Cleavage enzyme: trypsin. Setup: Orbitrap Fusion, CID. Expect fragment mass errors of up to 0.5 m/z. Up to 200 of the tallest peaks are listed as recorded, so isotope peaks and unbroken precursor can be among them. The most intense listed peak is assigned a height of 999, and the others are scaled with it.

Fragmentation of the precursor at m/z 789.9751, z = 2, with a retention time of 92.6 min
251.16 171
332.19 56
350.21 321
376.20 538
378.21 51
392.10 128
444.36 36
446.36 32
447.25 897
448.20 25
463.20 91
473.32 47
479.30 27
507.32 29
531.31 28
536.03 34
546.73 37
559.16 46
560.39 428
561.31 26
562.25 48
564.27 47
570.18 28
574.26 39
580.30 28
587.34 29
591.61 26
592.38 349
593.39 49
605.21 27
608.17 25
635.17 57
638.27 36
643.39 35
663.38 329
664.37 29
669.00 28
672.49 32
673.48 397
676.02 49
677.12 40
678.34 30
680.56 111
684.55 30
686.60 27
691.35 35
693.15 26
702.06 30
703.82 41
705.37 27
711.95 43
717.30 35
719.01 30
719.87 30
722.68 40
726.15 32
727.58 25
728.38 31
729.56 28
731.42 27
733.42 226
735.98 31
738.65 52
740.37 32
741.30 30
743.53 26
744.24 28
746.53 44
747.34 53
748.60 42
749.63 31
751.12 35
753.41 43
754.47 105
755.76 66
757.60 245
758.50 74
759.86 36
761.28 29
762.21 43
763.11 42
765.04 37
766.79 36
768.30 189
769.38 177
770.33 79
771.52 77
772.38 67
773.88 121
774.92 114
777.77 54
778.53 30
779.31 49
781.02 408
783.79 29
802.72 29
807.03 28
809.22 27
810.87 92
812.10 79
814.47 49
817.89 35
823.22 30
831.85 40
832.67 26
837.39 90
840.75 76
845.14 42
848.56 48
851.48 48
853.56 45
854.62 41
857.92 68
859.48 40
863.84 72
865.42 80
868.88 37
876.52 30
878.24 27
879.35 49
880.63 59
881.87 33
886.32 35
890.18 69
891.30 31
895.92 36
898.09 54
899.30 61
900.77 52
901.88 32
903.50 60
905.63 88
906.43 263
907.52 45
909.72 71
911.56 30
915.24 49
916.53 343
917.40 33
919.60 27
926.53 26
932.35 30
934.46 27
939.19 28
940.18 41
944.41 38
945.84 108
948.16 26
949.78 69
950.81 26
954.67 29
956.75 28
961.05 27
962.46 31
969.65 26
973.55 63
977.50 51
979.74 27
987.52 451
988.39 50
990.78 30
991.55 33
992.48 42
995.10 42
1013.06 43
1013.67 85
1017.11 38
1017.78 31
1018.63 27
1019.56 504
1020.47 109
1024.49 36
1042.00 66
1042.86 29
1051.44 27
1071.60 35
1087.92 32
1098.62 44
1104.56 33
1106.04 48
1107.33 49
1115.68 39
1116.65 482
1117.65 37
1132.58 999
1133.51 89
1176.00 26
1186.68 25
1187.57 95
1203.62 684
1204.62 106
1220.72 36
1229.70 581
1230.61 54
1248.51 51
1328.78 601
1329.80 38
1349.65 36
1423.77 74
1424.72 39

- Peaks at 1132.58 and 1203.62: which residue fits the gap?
  Measured gap 71.04 versus residue mass 71.04: a match to alanine (A).

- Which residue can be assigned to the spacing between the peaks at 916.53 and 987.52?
  It works out to 70.99, which fits alanine (A) (residue mass 71.04).

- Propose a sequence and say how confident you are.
  IHVLEAQDLIAK[+229.1629]
Reliability: near certain

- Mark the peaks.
  m/z 1132.58: b10
m/z 447.25: y2
m/z 1203.62: b11
m/z 1328.78: y10
m/z 1229.70: y9
m/z 376.20: y1
m/z 1019.56: b9
m/z 1116.65: y8
m/z 987.52: y7
m/z 560.39: y3
m/z 781.02: precursor-H2O^2+
m/z 673.48: y4
m/z 592.38: b5
m/z 916.53: y6
m/z 663.38: b6
m/z 350.21: b3
m/z 906.43: b8
m/z 733.42: y11^2+
m/z 251.16: b2
m/z 1020.47: b9 isotope
m/z 1204.62: b11 isotope
m/z 463.20: b4
m/z 1133.51: b10 isotope
m/z 1230.61: y9 isotope
m/z 988.39: y7 isotope
m/z 593.39: b5 isotope
m/z 907.52: b8 isotope
m/z 1098.62: y8-H2O
m/z 1329.80: y10 isotope
m/z 1117.65: y8 isotope
m/z 917.40: y6 isotope
m/z 664.37: b6 isotope
m/z 561.31: y3 isotope
m/z 448.20: y2 isotope
m/z 1186.68: b11-NH3

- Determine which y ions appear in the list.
  y1, y2, y3, y4, y6, y7, y8, y9, y10 and y11.

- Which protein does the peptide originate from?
  Extended synaptotagmin-1 (ESYT1, Q9BSJ8), residues 651 to 662.

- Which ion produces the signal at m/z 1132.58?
  Assignment for m/z 1132.58: b10, i.e. the first 10 residues (IHVLEAQDLI), charge 1+.